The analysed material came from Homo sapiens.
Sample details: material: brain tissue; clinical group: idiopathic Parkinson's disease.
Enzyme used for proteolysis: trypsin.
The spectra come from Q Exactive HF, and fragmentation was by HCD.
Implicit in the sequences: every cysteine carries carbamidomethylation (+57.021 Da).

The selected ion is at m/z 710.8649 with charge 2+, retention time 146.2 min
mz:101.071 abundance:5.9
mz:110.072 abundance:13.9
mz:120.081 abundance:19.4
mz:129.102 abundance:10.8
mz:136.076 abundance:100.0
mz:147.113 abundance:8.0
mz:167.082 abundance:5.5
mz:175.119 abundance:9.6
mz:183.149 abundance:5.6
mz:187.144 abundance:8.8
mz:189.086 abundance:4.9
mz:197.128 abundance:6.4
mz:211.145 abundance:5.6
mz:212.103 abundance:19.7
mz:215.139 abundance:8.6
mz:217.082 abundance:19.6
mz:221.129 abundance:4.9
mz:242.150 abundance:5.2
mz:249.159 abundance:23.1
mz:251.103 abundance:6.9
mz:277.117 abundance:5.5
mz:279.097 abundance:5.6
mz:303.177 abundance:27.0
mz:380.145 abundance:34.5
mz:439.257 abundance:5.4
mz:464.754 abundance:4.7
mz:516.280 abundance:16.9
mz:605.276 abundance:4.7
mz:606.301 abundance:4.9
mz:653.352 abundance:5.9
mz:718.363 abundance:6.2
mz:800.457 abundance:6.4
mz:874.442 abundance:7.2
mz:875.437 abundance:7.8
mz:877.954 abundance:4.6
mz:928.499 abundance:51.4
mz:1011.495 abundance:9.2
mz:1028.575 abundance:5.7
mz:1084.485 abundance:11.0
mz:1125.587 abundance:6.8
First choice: TDYIPLLDVDEK
P(correct): 99%
Lower-ranked matches: -
PTMs: none | Chemical formula: C64H101N13O23 | Calculated mass: 1419.7133 Da | Intensity explained: 53% | Bond coverage: 6 of 11 | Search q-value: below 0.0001 | Protein: Microtubule-associated protein 4 (MAP4, P27816) | Precursor neutral mass: 1419.715 Da | Residues the ladder does not order: T1-D2, P5-L6, D8-E11
Marked peaks:
136.076 → imm Y
928.499 → y8
380.145 → b3
217.082 → b2
129.102 → y1-H2O
147.113 → y1
251.103 → internal DY-CO
718.363 → y6
653.352 → internal PLLDVD
183.149 → internal IP-CO
211.145 → internal IP
279.097 → internal DY
439.257 → internal PLLD
189.086 → a2
605.276 → y5
464.754 → y8²⁺